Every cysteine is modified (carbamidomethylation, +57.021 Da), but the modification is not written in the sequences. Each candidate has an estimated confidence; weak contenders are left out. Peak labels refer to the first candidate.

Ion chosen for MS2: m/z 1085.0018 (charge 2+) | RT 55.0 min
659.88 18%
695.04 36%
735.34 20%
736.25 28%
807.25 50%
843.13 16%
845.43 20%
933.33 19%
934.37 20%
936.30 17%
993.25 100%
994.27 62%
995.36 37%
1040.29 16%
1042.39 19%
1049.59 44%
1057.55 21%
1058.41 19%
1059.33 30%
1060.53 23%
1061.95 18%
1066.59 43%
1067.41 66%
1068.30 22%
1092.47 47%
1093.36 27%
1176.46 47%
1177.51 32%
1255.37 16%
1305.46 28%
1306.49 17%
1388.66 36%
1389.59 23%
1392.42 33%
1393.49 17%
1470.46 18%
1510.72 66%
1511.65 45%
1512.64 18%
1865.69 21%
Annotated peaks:
m/z 736.25: y5
m/z 807.25: y6
m/z 843.13: y15++
m/z 936.30: y7
m/z 993.25: y8
m/z 994.27: y8 iso1
m/z 1059.33: b10-H2O
m/z 1092.47: y9
m/z 1093.36: y9 iso1
m/z 1176.46: b11
m/z 1177.51: b11 iso1
m/z 1305.46: y12
m/z 1306.49: y12 iso1
m/z 1392.42: y13
m/z 1393.49: y13 iso1
Peptide candidates: {"LLEEYESGGVVGEACQCIR": "90%"}
Chemical formula: C90H145N25O33S2; Calculated monoisotopic mass: 2167.9878 Da; Error: +0.6 ppm; Intensity explained: 44%; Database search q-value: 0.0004

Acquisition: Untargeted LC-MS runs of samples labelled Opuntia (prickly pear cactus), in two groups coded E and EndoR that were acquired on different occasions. Enzyme used for proteolysis: trypsin. MS/MS fragmentation: CID. Fragment tolerance: 0.5 m/z.